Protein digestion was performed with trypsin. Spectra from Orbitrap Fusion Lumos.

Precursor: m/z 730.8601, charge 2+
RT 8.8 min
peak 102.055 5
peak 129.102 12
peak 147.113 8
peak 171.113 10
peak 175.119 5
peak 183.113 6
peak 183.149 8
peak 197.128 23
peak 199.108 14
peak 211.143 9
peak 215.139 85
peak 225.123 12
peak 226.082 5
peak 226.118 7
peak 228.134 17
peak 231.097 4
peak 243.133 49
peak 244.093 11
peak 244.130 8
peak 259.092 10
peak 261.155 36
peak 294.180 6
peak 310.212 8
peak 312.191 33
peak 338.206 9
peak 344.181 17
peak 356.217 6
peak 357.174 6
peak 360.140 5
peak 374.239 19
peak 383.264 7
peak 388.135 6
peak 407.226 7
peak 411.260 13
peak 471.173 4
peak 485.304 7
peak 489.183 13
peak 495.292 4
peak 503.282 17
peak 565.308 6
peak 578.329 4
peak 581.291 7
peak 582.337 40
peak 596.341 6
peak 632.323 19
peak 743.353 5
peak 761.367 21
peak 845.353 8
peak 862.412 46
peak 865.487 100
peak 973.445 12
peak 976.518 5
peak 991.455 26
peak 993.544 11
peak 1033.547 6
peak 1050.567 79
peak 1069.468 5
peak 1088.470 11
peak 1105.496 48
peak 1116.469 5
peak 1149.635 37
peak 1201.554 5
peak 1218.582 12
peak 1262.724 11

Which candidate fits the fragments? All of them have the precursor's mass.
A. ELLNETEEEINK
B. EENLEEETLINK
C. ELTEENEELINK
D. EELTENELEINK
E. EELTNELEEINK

Best fit: A
How many b and y ions match? 12 for A, 4 for B, 7 for C, 6 for D and 6 for E.

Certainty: 0.99
Interpreted peaks: 215.139 [a2], 243.133 [b2], 1105.496 [y9], 862.412 [y7], 261.155 [y2], 991.455 [y8], 761.367 [y6], 374.239 [y3], 632.323 [y5], 228.134 [int(LN)], 503.282 [y4], 489.183 [int(ETEE)], 973.445 [y8-H2O], 129.102 [y1-H2O], 225.123 [b2-H2O], 1218.582 [y10], 1088.470 [y9-NH3], 244.093 [int(NE)], 259.092 [int(EE)], 338.206 [b3-H2O], 244.130 [y2-NH3], 147.113 [y1], 581.291 [b5-H2O], 357.174 [int(LNE)], 356.217 [b3], 388.135 [int(EEE)], 1201.554 [y10-NH3], 102.055 [a1], 226.082 [int(NE-H2O)], 360.140 [int(ETE)], 743.353 [y6-H2O], 1069.468 [b9-H2O], 231.097 [int(ET)]